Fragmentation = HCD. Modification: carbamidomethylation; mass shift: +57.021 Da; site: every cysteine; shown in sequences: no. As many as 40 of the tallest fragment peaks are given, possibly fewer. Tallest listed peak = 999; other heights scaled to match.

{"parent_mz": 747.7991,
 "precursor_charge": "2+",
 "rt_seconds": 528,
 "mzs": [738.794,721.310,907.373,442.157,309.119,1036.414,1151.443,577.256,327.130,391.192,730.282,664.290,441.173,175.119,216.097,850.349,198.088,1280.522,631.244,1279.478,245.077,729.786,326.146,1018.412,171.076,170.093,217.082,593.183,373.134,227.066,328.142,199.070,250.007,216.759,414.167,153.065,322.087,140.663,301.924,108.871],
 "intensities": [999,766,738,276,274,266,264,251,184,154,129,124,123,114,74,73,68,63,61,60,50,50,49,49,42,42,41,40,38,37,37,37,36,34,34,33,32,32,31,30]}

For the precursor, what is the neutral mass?
Neutral mass = 2 × (m/z − 1.00728) = 1493.584 Da.

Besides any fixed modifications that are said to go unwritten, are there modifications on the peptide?
No, nothing to report.

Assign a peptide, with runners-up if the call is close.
{"QSQDEGEGSGESER": 0.99}

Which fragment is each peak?
* 175.12 = y1+
* 198.09 = b2-H2O+
* 199.07 = b2-NH3+
* 216.10 = b2+
* 217.08 = int. ES
* 227.07 = int. DE-H2O
* 245.08 = int. DE
* 326.15 = b3-H2O+
* 327.13 = b3-NH3+
* 373.13 = int. QDE
* 391.19 = y3+
* 441.17 = b4-H2O+
* 442.16 = b4-NH3+
* 577.26 = y5+
* 631.24 = y12-H2O++
* 664.29 = y6+
* 721.31 = y7+
* 738.79 = parent-H2O++
* 850.35 = y8+
* 907.37 = y9+
* 1018.41 = y10-H2O+
* 1036.41 = y10+
* 1151.44 = y11+

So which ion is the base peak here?
At m/z 738.794 the ion is parent-H2O++, which denotes the whole peptide after loss of water.

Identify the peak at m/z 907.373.
At m/z 907.373: y9+, corresponding to the last 9 residues (GEGSGESER), charge 1+.